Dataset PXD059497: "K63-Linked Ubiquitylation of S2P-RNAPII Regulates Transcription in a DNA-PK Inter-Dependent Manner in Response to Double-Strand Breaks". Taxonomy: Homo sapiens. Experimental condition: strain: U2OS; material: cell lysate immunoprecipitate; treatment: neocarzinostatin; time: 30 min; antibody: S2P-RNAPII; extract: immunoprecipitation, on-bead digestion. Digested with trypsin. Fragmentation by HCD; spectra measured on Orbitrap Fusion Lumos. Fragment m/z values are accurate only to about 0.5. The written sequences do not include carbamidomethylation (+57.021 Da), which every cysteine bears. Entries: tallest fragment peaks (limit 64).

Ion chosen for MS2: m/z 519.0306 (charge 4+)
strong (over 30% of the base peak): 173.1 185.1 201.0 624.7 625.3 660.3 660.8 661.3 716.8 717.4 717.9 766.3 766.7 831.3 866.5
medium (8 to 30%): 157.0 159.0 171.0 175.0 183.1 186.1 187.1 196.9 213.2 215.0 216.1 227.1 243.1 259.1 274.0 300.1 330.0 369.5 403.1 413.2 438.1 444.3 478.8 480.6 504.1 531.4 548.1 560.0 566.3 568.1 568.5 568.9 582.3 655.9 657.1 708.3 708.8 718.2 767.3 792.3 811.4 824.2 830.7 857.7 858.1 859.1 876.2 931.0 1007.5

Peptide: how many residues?
A total of 18 residues.

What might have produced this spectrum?
VLEAEVLALKMAEESERR [0.99]

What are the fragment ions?
175.0,y1
876.2,y7
1007.5,y8
568.5,y9++
624.7,y10++
660.3,y11++
716.8,y12++
766.3,y13++
831.3,y14++
866.5,y15++
931.0,y16++
213.2,b2
413.2,b4
185.1,a2

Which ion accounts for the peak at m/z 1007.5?
The peak at m/z 1007.5 is assigned to y8, which represents the last 8 residues (MAEESERR), charge 1+.